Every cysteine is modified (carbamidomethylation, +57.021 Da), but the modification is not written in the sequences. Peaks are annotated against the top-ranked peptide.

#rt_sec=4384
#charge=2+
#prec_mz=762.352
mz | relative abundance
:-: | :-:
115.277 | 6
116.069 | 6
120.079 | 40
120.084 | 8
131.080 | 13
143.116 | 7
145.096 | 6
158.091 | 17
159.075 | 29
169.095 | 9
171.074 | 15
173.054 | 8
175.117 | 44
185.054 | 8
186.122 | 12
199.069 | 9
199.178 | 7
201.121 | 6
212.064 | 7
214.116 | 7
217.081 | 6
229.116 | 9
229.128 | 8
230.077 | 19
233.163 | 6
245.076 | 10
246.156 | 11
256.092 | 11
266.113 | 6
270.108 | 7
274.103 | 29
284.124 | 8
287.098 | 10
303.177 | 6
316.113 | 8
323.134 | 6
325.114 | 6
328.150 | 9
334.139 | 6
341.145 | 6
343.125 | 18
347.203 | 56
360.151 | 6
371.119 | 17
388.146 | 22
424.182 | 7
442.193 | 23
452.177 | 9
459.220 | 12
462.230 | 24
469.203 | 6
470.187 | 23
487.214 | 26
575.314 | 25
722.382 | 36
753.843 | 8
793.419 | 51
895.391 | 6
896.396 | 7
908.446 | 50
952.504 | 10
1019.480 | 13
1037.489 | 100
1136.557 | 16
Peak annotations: 175.117 = y1 | 246.156 = y2 | 347.203 = y3 | 462.230 = y4 | 575.314 = y5 | 722.382 = y6 | 793.419 = y7 | 908.446 = y8 | 1037.489 = y9 | 1136.557 = y10 | 159.075 = b2 | 274.103 = b3 | 388.146 = b4 | 487.214 = b5 | 158.091 = y1-NH3 | 229.128 = y2-NH3 | 1019.480 = y9-H2O | 256.092 = b3-H2O | 371.119 = b4-NH3 | 469.203 = b5-H2O | 470.187 = b5-NH3 | 131.080 = a2 | 360.151 = a4 | 459.220 = a5 | 753.843 = precursor-NH3++ | 173.054 = int. GD | 186.122 = int. NV-CO | 199.069 = int. DT-H2O | 201.121 = int. VE-CO | 214.116 = int. NV | 217.081 = int. DT | 229.116 = int. VE | 230.077 = int. DN | 245.076 = int. ED | 287.098 = int. GDN | 316.113 = int. EDA | 334.139 = int. DAF | 120.079 = immonium F
Peptide call: TGDNVEDAFLDTAR [99%]
Modified residues: none
Molecular formula: C63H98N18O26
Monoisotopic mass: 1522.6900 Da
Intensity explained: 78%
Bond coverage: 12 of 13
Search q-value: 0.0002
Residues whose order the peaks leave open: T1-G2

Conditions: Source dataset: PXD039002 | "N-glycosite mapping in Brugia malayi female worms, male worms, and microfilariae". organism=Brugia malayi. The sample: material: microfilariae; time: microfilariae; treatment: PNGase F deglycosylation in 18O water; extract: total tryptic peptides (no enrichment). Proteins were cut into peptides with trypsin. Fragmentation: HCD; instrument: Q Exactive.